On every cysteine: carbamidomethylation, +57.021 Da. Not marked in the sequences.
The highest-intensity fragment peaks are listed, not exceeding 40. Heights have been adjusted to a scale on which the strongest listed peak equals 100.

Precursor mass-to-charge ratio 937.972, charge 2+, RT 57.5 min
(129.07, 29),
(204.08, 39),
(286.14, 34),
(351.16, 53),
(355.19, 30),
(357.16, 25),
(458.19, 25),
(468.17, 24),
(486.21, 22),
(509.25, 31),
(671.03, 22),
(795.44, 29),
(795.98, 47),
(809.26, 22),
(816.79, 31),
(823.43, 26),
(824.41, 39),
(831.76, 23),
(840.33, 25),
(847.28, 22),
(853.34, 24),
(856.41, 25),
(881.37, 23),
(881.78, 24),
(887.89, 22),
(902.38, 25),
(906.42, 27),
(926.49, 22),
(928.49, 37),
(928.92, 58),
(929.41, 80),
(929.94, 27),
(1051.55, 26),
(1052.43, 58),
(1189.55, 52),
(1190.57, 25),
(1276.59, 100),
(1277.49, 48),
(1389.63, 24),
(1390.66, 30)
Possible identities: no confident match

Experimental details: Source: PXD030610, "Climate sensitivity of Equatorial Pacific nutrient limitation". Sample conditions: organism: marine plankton community; material: filtered near-surface seawater particles. Digestion enzyme: trypsin. For these measurements the instrument was Orbitrap Fusion and fragmentation was done by HCD. Fragment masses are of low resolution, good to about 0.5 m/z.